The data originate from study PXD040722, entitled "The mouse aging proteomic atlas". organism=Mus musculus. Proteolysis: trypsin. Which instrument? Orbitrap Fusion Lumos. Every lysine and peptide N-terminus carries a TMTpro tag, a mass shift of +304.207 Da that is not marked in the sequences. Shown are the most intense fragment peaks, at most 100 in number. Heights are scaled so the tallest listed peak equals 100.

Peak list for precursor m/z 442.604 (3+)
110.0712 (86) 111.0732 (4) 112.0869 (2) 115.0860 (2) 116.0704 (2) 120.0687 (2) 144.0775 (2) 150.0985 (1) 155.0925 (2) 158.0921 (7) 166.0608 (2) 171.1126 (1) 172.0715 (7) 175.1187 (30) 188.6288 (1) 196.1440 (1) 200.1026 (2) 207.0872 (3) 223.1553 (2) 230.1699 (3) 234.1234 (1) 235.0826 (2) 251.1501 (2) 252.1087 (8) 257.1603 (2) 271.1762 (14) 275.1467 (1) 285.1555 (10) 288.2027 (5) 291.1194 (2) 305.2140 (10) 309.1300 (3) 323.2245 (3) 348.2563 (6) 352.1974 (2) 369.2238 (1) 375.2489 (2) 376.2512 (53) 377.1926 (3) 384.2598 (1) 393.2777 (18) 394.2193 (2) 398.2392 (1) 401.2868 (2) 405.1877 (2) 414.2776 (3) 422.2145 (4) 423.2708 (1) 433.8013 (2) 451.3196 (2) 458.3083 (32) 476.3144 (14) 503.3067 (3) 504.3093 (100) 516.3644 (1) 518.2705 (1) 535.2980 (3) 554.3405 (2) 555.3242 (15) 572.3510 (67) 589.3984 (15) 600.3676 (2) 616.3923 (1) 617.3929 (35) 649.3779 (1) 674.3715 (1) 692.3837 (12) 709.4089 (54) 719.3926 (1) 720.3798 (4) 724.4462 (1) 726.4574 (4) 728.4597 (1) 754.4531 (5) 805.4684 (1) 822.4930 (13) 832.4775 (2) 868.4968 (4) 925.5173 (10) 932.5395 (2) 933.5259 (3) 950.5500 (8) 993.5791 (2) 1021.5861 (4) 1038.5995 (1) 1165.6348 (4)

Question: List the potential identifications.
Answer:
- AQIHNGILR (0.99)

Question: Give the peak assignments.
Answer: 175.1187 -> y1 +R; 288.2027 -> y2 +L; 401.2868 -> y3 +I; 458.3083 -> y4 +G; 572.3510 -> y5 +N; 709.4089 -> y6 +H; 822.4930 -> y7 +I; 950.5500 -> y8 +Q; 376.2512 -> b1 +A; 504.3093 -> b2 +Q; 617.3929 -> b3 +I; 754.4531 -> b4 +H; 868.4968 -> b5 +N; 925.5173 -> b6 +G; 1038.5995 -> b7 +I; 158.0921 -> y1-NH3; 271.1762 -> y2-NH3; 384.2598 -> y3-NH3; 555.3242 -> y5-NH3; 692.3837 -> y6-NH3; 805.4684 -> y7-NH3; 933.5259 -> y8-NH3; 600.3676 -> b3-NH3; 348.2563 -> a1; 476.3144 -> a2; 589.3984 -> a3; 726.4574 -> a4; 144.0775 -> NG-CO internal; 171.1126 -> GI internal; 172.0715 -> NG internal; 223.1553 -> IH-CO internal; 251.1501 -> IH internal; 252.1087 -> HN internal; 285.1555 -> NGI internal; 309.1300 -> HNG internal; 398.2392 -> NGIL internal; 422.2145 -> IHNG internal; 110.0712 -> imm. H; 112.0869 -> imm. R-NH3; 305.2140 -> tag ion; 111.0732 -> imm. H+i

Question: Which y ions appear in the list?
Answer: y1, y2, y3, y4, y5, y6, y7 and y8.

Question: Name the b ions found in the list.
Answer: b1, b2, b3, b4, b5, b6 and b7.

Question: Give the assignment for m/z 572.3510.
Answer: The m/z 572.3510 peak is y5, meaning the last 5 residues (NGILR), charge 1+.

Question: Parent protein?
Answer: Basement membrane-specific heparan sulfate proteoglycan core protein (Hspg2, Q05793), residues 1910 to 1918.